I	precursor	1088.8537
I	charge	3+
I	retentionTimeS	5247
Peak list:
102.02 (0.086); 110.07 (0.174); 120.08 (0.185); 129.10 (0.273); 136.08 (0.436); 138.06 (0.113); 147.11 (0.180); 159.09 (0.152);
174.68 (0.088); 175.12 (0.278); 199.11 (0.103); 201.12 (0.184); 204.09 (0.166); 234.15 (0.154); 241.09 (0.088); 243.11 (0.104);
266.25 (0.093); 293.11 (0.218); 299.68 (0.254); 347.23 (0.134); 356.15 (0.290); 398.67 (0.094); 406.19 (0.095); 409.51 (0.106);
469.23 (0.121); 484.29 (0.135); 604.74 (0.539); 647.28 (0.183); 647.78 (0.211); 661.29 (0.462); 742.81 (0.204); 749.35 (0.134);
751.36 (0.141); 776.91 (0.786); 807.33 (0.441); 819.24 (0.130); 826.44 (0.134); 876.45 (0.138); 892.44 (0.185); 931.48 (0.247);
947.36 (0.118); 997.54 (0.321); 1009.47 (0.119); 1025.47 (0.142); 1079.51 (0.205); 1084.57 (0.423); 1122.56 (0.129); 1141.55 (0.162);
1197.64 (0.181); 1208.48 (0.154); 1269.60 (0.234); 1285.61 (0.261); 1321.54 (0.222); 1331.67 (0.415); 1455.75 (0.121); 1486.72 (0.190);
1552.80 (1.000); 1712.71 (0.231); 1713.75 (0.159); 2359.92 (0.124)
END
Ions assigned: 110.07 [imm(H)], 120.08 [imm(F)], 129.10 [y1-H2O], 136.08 [imm(Y)], 147.11 [y1], 201.12 [internal LS], 234.15 [y2], 293.11 [internal YE], 347.23 [y3], 356.15 [internal PEE], 469.23 [internal PEEL], 484.29 [y4], 604.74 [b11++], 661.29 [b12++], 742.81 [b13++], 776.91 [y14++], 807.33 [b14++], 826.44 [y15++], 947.36 [b8], 997.54 [y9], 1084.57 [y10], 1122.56 [y20-NH3++], 1197.64 [y11], 1208.48 [b11], 1321.54 [b12], 1455.75 [y13], 1552.80 [y14], 1712.71 [b15]
Top hit: M(ox)GEDM(ox)HTIGFGIYEVPEELSGQTNIHLSK (confidence 99%)
Modifications: oxidation on M1 and oxidation on M5
Molecular formula: C141H218N36O49S2
Theoretical neutral mass: 3263.5115 Da
Error: +8.5 ppm
Matched intensity: 60%
Cleavages seen: 14 of 28
Organism: Homo sapiens
Residues whose order the peaks leave open: M1-I8, G9-G11, G21-I25

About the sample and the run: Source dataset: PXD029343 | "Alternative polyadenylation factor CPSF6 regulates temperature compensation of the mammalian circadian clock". The sample comes from Homo sapiens. Recorded for this sample: strain: U-2 OS; material: cells. Proteins were proteolysed with trypsin. Spectra were recorded on Q Exactive HF using HCD fragmentation.